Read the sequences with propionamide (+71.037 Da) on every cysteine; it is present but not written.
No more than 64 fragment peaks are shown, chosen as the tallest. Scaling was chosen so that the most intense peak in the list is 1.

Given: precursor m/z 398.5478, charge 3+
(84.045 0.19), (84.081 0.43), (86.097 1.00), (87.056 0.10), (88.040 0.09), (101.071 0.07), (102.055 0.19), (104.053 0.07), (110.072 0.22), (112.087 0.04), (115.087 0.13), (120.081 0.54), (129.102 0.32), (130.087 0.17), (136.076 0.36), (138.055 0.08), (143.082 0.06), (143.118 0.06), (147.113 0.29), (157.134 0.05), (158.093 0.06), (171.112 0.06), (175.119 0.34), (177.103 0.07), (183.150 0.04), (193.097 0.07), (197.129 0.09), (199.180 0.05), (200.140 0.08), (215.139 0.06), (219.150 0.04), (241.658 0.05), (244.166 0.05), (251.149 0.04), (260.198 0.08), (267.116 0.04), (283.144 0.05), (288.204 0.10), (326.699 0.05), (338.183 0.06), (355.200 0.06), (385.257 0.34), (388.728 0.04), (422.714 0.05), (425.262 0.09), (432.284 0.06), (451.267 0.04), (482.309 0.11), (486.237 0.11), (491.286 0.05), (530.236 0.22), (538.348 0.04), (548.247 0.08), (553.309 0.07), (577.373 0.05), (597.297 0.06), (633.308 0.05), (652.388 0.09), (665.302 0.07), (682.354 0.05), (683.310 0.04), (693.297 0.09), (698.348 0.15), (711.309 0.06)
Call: KPEMFETAIK
Confidence: high
Modifications: none
Formula: C54H88N12O16S
Organism: Homo sapiens
Precursor neutral mass: 1192.622 Da
Order not fixed by the main ion series: K1-E3, T7-A8
Labelled peaks: 86.097 imm(L/I), 120.081 imm(F), 84.081 imm(K-NH3), 129.102 y(1)-H2O, 147.113 y(1), 102.055 imm(E), 84.045 imm(E-H2O), 130.087 y(1)-NH3, 486.237 b(4), 260.198 y(2), 104.053 imm(M), 432.284 y(4), 355.200 b(3), 633.308 b(5)

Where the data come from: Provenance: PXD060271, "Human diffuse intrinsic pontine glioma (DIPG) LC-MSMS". The sample was prepared from Homo sapiens. The proteins had been digested by trypsin. Precursors were fragmented using HCD; instrument: Q Exactive HF.